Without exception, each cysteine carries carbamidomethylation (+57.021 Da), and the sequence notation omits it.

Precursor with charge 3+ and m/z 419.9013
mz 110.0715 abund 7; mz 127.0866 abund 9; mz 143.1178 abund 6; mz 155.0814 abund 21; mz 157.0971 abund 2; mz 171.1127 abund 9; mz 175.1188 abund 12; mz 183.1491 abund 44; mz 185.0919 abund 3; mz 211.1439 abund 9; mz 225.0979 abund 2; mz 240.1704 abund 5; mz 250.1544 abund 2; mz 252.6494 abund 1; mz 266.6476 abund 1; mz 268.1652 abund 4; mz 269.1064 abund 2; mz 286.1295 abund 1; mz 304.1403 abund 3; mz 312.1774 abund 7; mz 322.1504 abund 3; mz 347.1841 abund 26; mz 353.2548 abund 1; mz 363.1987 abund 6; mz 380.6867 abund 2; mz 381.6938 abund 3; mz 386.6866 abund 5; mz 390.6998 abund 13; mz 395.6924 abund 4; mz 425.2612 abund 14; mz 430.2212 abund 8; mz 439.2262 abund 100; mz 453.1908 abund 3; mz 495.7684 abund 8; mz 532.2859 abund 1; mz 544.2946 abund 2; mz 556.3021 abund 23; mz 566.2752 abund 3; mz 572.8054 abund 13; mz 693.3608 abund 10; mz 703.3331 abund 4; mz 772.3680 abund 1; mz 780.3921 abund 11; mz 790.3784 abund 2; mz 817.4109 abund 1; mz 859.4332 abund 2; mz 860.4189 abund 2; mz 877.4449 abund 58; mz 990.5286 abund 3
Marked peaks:
110.0715,immonium H
127.0866,int GP-CO
143.1178,a2
155.0814,int GP
157.0971,int PS-CO
171.1127,b2
175.1188,y1
183.1491,int PI-CO
185.0919,int PS
211.1439,int PI
225.0979,int SH
240.1704,a3
250.1544,b3-H2O
268.1652,b3
269.1064,int HM
304.1403,int PSH-H2O
312.1774,y2
322.1504,int PSH
347.1841,y5 2+
363.1987,y9 3+
381.6938,y6-H2O 2+
390.6998,y6 2+
425.2612,y3
430.2212,y7-H2O 2+
439.2262,y7 2+
453.1908,int PSHM
495.7684,y8 2+
532.2859,int PIPSH
544.2946,y9 2+
556.3021,y4
566.2752,int PSHMI
572.8054,y10 2+
693.3608,y5
703.3331,int PSHMIH
780.3921,y6
859.4332,y7-H2O
860.4189,y7-NH3
877.4449,y7
990.5286,y8
Proposed peptide: LGPIPSHMIHR
ID confidence: secure
Not ruled out: none
Modifications: none; Calculated monoisotopic mass: 1256.6812 Da; Protein: Dual specificity protein kinase CLK3 (CLK3, P49761); Residues: 390-400; Protein's organism: Homo sapiens; Precursor neutral mass: 1256.682 Da; Stretches of unproven order: none

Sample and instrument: The material is from Homo sapiens. The data were collected using HCD fragmentation.